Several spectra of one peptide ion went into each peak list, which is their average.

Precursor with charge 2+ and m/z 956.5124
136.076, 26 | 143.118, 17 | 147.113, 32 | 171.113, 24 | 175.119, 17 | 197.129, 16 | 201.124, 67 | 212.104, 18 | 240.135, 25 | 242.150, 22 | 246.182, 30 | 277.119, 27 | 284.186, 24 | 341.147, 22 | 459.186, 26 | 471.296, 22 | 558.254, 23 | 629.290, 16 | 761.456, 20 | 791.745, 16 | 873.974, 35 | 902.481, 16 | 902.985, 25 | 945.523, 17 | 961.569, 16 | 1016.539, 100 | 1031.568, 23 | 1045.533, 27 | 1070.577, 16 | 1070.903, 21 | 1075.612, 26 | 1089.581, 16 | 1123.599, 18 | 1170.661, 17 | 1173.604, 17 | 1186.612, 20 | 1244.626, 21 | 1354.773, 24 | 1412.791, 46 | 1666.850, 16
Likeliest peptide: E(pyro)AFEVALENVRPTVEVK, probable, 90%
Mods: cyclisation to pyroglutamate on E1 | Chemical formula: C86H138N22O27 | Calculated mass: 1911.0102 Da | Matched intensity: 18% | Backbone bonds with an ion: 6 of 16 | Protein match: Small ribosomal subunit protein uS7 (rpsG, P02359) | Position in protein: 60-76 | Protein's organism: Escherichia coli | Stretches of unproven order: E1-E4, E8-E15
Peaks accounted for: {"147.113": "y1", "246.182": "y2", "1170.661": "y10", "1354.773": "y12", "459.186": "b4", "558.254": "b5", "629.290": "b6", "1666.850": "b15"}

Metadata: Material from Escherichia coli was analysed. Fragmentation type: HCD.